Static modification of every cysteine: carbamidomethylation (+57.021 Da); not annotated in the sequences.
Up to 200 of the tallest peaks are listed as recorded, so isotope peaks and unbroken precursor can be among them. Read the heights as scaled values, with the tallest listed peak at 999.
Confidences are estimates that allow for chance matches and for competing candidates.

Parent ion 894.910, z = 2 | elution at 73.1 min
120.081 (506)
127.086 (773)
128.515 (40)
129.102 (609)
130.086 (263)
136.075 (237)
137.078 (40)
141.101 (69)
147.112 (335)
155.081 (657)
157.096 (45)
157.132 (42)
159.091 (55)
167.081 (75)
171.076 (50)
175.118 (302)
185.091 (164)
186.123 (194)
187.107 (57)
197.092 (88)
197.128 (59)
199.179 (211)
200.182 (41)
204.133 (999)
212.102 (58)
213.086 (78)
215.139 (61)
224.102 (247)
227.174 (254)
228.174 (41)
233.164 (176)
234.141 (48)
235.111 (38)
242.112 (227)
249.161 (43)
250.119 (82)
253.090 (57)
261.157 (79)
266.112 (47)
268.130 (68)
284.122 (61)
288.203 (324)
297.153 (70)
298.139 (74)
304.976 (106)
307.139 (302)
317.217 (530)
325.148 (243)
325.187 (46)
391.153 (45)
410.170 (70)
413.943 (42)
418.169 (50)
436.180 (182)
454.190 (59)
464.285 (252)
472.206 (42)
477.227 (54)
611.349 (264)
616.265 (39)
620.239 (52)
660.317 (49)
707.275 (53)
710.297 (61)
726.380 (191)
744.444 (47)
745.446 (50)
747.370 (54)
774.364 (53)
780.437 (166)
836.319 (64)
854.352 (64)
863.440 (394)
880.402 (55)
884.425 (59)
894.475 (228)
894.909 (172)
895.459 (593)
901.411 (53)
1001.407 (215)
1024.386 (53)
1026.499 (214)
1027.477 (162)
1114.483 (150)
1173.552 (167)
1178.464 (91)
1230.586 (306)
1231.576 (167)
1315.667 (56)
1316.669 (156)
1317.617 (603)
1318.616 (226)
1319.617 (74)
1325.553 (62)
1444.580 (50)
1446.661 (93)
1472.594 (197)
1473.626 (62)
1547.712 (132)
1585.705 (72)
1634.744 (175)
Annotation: {"204.133": "y2", "127.086": "a2", "155.081": "b2", "129.102": "y1-H2O", "1317.617": "y11", "317.217": "y3", "120.081": "Imm-F", "863.440": "y7", "147.112": "y1", "1230.586": "y10", "611.349": "y5", "130.086": "y1-NH3", "464.285": "y4", "224.102": "b3-H2O", "325.148": "b4-H2O", "136.075": "Imm-Y", "242.112": "b3", "1318.616": "y11 13C", "1026.499": "y8", "1472.594": "b13", "186.123": "y2-H2O", "726.380": "y6", "233.164": "int(FL-CO)", "1634.744": "y14", "894.909": "precursor++", "1173.552": "y9", "185.091": "int(PS)", "1547.712": "y13", "1446.661": "y12", "1178.464": "b11", "261.157": "int(FL)", "167.081": "int(PS-H2O)", "1319.617": "y11 13C2", "1585.705": "b14", "410.170": "int(DFF)", "1325.553": "b12", "454.190": "b5-H2O", "253.090": "int(HD)", "187.107": "y2-NH3", "774.364": "y13++", "157.096": "int(PS-CO)", "472.206": "b5", "137.078": "Imm-Y 13C"}
Rank 1: GPSTESGFYHDFFLGK, 99%
Formula: C84H113N19O25
Intensity explained: 64%
Backbone bonds with an ion: 14 of 15
Protein match: Threonine--tRNA ligase, mitochondrial (Tars2, Q3UQ84)
Position in protein: 159-174
Species: Mus musculus
Measured neutral mass: 1787.805 Da

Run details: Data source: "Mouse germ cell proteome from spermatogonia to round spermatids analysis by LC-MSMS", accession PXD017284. This sample is of Mus musculus origin. Conditions of this sample: material: male germ cells; fraction: fraction 3. Peptides were generated by digestion with trypsin. Spectra were recorded on Q Exactive HF using HCD fragmentation.